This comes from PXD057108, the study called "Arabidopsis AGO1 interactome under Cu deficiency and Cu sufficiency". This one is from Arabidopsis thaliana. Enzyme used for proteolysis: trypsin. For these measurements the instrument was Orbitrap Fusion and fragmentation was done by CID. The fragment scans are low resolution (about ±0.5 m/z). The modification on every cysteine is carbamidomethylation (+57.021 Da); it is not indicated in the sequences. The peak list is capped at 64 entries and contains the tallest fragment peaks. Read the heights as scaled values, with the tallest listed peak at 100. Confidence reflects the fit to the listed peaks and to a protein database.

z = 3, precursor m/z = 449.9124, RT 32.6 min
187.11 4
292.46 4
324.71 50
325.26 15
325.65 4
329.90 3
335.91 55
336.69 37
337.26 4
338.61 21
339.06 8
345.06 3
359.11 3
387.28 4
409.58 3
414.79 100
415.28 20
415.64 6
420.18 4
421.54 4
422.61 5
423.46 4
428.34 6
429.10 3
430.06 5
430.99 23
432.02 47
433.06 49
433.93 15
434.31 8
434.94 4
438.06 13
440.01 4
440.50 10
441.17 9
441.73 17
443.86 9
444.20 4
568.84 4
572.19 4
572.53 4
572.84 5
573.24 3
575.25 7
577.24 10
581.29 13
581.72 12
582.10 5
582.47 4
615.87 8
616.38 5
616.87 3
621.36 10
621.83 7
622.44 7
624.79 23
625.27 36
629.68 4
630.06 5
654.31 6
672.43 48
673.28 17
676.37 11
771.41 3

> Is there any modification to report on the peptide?
Affirmative: oxidation on M5.

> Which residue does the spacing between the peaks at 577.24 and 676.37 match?
It works out to 99.13, which fits valine (V) (residue mass 99.07).

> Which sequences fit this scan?
  VSDKM(ox)VPSELVK	0.99

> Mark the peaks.
b2 at 187.11, b6^2 at 338.61, b8^2 at 430.99, y5 at 575.25, b5 at 577.24, y10^2 at 581.29, y11-18^2 at 615.87, y11^2 at 625.27, y6 at 672.43, y6 M+1 at 673.28, b6 at 676.37, y7 at 771.41

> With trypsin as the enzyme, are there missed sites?
1 found, after K4.

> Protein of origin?
Phospho-2-dehydro-3-deoxyheptonate aldolase 2, chloroplastic (DHS2, Q00218), residues 338 to 349; it is shared, with other genes numbering 2.

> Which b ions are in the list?
b2, b5, b6 and b8.